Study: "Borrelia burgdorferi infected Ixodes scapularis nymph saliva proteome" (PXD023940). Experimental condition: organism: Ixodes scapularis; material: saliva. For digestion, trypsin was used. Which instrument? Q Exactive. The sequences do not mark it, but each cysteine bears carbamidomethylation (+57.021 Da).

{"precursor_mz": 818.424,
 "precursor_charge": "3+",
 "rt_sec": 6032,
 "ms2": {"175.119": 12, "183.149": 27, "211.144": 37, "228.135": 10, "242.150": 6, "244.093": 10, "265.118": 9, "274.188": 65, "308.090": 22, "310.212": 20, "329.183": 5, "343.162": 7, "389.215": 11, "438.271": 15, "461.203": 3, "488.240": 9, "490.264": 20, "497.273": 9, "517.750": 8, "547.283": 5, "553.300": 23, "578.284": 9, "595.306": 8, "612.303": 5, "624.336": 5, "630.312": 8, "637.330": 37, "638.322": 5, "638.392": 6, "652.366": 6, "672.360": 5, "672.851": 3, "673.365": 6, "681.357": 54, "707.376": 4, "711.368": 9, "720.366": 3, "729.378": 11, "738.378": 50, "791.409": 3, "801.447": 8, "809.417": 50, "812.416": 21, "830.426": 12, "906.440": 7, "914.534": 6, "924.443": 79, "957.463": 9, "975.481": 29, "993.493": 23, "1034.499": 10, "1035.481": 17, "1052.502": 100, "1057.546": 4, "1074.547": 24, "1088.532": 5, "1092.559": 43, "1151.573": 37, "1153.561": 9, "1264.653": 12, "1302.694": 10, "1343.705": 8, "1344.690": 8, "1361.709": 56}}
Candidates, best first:
1. AGLSSVDVTYVPLVQDATFTDVR (0.99)
PTMs: none; Molecular formula: C109H173N27O37; Monoisotopic mass: 2452.2486 Da; Share of listed intensity explained: 89%; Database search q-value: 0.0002; Source protein: Niemann-Pick type C1 domain-containing protein, putative (8052633, B7PQ15); Location: 193-215; Protein's organism: Ixodes scapularis; Observed mass: 2452.250 Da; Residues the ladder does not order: A1-L3, S5-D7
Interpreted peaks:
  175.119 y1
  274.188 y2
  389.215 y3
  490.264 y4
  637.330 y5
  738.378 y6
  809.417 y7
  924.443 y8
  1052.502 y9
  1151.573 y10
  1264.653 y11
  1361.709 y12
  681.357 y12^2
  812.416 y14^2
  242.150 b3
  329.183 b4
  630.312 b7
  729.378 b8
  830.426 b9
  993.493 b10
  1092.559 b11
  1302.694 b13
  720.366 y6-18
  791.409 y7-18
  906.440 y8-18
  1034.499 y9-18
  1035.481 y9-17
  517.750 y9-18^2
  1343.705 y12-18
  1344.690 y12-17
  672.851 y12-17^2
  497.273 b6-18
  612.303 b7-18
  711.368 b8-18
  975.481 b10-18
  1074.547 b11-18
  183.149 int. PL-28
  211.144 int. PL
  228.135 int. VQ
  244.093 int. QD
  265.118 int. TY
  310.212 int. VPL
  343.162 int. VQD
  438.271 int. PLVQ
  553.300 int. PLVQD
  624.336 int. PLVQDA